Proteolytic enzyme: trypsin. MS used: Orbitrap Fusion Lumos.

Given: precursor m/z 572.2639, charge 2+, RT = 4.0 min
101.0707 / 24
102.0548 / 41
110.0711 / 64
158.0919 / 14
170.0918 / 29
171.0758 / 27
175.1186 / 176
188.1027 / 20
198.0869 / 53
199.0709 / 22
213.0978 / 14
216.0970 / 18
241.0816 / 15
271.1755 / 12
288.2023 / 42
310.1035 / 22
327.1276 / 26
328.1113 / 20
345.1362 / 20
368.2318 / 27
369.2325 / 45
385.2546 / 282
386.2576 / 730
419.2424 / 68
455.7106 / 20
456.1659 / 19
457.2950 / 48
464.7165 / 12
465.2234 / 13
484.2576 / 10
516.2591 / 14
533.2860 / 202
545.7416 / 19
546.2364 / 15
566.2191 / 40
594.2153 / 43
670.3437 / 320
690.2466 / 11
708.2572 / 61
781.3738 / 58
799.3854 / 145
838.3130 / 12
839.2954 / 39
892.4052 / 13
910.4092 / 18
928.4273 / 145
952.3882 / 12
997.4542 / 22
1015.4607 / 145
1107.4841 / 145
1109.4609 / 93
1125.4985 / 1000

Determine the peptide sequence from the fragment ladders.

The neutral mass of the precursor (m/z 572.2639, 2+) is 1142.513 Da.

y-ion series, C-terminus onward, starting at 19.018 (water plus a proton):
y1 175.1186: +156.1008 = R
y2 288.2023: +113.0837 = L/I
y3 419.2424: +131.0401 = M
y4 533.2860: +114.0436 = N
y5 670.3437: +137.0577 = H
y6 799.3854: +129.0417 = E
y7 928.4273: +129.0419 = E
y8 1015.4607: +87.0334 = S
Whole peptide (MH+) minus the last y ion: 128.06 = Q

b ions: N-terminus first, starting mass one proton (1.007):
b2 216.0970: +215.0897 = tentatively N + T, or Q + S, order unknown
b3 345.1362: +129.0392 = E

It matches QSEEHNMLR, which is 1142.514 Da by calculation. These steps cannot tell L from I.

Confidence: 0.99
Fragment ions: a(1)+ 101.0707, imm. E 102.0548, imm. H 110.0711, y(1)-NH3+ 158.0919, y(1)+ 175.1186, a(2)+ 188.1027, b(2)-H2O+ 198.0869, b(2)-NH3+ 199.0709, b(2)+ 216.0970, y(2)-NH3+ 271.1755, y(2)+ 288.2023, b(3)-H2O+ 327.1276, b(3)-NH3+ 328.1113, b(3)+ 345.1362, y(3)+ 419.2424, y(7)-H2O++ 455.7106, y(7)++ 464.7165, y(4)-NH3+ 516.2591, y(4)+ 533.2860, b(5)-NH3+ 594.2153, y(5)+ 670.3437, b(6)-NH3+ 708.2572, y(6)-H2O+ 781.3738, y(6)+ 799.3854, b(7)-H2O+ 838.3130, b(7)-NH3+ 839.2954, y(7)-H2O+ 910.4092, y(7)+ 928.4273, b(8)-NH3+ 952.3882, y(8)-H2O+ 997.4542, y(8)+ 1015.4607